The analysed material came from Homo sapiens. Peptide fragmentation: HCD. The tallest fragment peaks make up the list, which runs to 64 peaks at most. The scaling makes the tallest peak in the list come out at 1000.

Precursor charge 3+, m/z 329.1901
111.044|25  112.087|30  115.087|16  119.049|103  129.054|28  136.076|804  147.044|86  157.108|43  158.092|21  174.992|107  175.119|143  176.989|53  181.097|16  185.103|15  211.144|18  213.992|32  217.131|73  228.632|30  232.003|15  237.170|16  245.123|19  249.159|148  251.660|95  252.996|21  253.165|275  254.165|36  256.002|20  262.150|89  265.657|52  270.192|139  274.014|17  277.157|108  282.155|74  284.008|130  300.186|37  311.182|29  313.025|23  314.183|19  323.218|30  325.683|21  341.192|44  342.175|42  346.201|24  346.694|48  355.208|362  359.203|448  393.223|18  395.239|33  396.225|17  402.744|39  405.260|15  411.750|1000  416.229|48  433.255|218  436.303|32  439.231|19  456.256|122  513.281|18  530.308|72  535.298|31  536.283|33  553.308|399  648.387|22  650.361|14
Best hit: YLRPPPSR (99%)
Chemical formula: C45H72N14O11
Monoisotopic mass: 984.5505 Da
Measured neutral mass: 984.548 Da
Fragment matches:
112.09  immonium R-17
136.08  immonium Y
157.11  y1-18
158.09  y1-17
175.12  y1
217.13  b3^2+
228.63  y4^2+
245.12  y2-17
249.16  a2
262.15  y2
265.66  b4^2+
270.19  LR internal
277.16  b2
314.18  b5^2+
341.19  y3-18
342.18  y3-17
346.20  y6-18^2+
346.69  y6-17^2+
355.21  y6^2+
359.20  y3
402.74  y7-18^2+
405.26  a3
411.75  y7^2+
416.23  b3-17
433.26  b3
439.23  y4-17
456.26  y4
513.28  b4-17
530.31  b4
535.30  y5-18
536.28  y5-17
553.31  y5